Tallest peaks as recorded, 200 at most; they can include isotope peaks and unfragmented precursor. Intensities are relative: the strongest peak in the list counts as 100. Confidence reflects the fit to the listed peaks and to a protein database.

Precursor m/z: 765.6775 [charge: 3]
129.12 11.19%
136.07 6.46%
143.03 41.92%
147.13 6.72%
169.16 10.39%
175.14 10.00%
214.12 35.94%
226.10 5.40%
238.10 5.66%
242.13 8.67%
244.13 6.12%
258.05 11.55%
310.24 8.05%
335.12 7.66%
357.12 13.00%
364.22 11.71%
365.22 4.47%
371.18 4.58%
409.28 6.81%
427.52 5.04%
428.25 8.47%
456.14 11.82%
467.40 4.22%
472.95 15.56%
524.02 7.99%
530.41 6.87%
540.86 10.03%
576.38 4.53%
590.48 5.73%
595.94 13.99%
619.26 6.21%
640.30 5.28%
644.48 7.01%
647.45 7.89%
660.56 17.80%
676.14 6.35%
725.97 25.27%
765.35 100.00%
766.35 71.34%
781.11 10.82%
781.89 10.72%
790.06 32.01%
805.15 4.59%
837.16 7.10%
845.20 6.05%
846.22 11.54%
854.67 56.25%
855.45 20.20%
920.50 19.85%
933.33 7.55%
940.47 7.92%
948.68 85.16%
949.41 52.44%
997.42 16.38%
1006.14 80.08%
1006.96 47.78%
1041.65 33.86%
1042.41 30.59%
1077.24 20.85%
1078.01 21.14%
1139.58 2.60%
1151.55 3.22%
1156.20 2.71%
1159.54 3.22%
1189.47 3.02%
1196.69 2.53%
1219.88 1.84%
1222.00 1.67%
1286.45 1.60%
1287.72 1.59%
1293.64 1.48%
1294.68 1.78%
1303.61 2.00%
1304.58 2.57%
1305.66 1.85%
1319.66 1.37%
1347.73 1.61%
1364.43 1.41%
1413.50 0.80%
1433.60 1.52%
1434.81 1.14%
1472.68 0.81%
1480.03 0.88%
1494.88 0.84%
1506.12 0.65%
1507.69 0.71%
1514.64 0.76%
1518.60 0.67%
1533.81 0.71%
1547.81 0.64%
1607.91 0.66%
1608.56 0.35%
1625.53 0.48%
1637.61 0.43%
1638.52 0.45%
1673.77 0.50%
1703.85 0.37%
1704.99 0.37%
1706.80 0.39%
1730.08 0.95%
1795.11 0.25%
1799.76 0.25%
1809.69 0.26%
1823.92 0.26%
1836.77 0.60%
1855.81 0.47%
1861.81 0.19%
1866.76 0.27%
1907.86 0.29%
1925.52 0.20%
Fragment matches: 143.03 b2; 175.14 y1; 214.12 b3; 258.05 y5++; 472.95 y9++; 530.41 y10++; 595.94 y11++; 660.56 y12++; 676.14 b13++; 725.97 y13++; 781.11 y14-H2O++; 790.06 y14++; 845.20 b9; 854.67 y15++; 948.68 y17++; 997.42 y18-NH3++ or y18-H2O++; 1006.14 y18++; 1041.65 y19++; 1077.24 y20++; 1319.66 y12
Best match: AAAADGMEQMEMDESRGGIGLR (99%)
Chemical formula: C90H151N29O35S3
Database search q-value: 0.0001
Protein's organism: Xenopus laevis
Observed mass: 2294.011 Da
Order not shown by the fragments: G6-M7, E14-G17, G18-L21

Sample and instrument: The specimen is from Xenopus laevis. Sample details: material: egg extract; extract: biotinylated H3.3 N-terminal tail peptide pull-down, streptavidin beads. Peptides were produced with trypsin as the protease. How were the spectra acquired? On Orbitrap Fusion, using HCD. Fragment masses are of low resolution, good to about 0.5 m/z.